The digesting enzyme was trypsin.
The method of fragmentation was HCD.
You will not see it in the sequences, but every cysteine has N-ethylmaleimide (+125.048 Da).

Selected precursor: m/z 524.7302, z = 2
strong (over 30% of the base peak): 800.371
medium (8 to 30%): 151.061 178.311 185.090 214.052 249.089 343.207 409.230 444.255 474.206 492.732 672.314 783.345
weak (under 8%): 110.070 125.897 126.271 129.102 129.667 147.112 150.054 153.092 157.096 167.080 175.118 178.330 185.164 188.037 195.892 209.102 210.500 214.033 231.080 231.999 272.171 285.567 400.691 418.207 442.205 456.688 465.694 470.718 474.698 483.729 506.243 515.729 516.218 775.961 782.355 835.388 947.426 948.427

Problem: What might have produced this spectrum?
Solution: TM[Oxidation]QCTPAR - 99%

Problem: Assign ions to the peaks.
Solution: y1 175.118; b2-CH4SO 185.090; b2-H2O 231.080; b2 249.089; y3 343.207; y6++ 400.691; y7-CH4SO++ 442.205; y4 444.255; y7-NH3++ 465.694; y7++ 474.206; precursor-CH4SO++ 492.732; precursor-H2O++ 515.729; precursor-NH3++ 516.218; y5 672.314; y6-H2O 782.355; y6-NH3 783.345; y6 800.371

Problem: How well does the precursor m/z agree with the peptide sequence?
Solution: The mass error is -1.8 ppm, as the calculated m/z is 524.7312.

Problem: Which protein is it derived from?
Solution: Amidophosphoribosyltransferase (RHTO0S_07e06106g, A0A061AZL1, Rhodotorula toruloides), residues 244 to 251 (other genes whose proteins hold it: 2).

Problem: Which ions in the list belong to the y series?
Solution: y1, y3, y4, y5, y6 and y7.